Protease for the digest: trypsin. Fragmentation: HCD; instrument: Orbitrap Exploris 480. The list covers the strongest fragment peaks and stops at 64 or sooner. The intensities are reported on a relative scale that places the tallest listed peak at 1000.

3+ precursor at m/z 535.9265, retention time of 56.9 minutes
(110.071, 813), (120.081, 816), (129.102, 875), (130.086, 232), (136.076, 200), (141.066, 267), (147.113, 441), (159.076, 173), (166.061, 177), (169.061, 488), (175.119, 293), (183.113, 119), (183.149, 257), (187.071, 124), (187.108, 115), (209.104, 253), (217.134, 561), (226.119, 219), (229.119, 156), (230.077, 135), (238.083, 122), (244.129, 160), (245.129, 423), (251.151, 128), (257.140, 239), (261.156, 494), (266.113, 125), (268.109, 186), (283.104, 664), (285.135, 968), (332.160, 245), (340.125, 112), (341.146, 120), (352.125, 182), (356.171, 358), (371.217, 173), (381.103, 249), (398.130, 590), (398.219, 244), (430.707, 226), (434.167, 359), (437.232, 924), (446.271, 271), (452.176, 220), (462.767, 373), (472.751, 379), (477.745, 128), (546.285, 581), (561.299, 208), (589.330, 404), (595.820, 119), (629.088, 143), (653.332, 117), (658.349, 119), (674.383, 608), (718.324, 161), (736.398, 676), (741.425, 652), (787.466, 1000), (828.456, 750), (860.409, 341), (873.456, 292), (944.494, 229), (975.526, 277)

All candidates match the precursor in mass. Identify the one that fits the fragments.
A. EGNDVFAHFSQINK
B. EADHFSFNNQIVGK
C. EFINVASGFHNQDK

Answer: A
b and y ion matches: 12 for A, 1 for B and 1 for C.

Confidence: 0.99
Annotated peaks: 147.113 [y1], 261.156 [y2], 589.330 [y5], 736.398 [y6], 873.456 [y7], 437.232 [y7++], 944.494 [y8], 472.751 [y8++], 546.285 [y9++], 595.820 [y10++], 653.332 [y11++], 187.071 [b2], 129.102 [y1-H2O], 130.086 [y1-NH3], 244.129 [y2-NH3], 169.061 [b2-H2O], 283.104 [b3-H2O], 398.130 [b4-H2O], 159.076 [a2], 356.171 [internal FAH], 110.071 [imm H], 120.081 [imm F]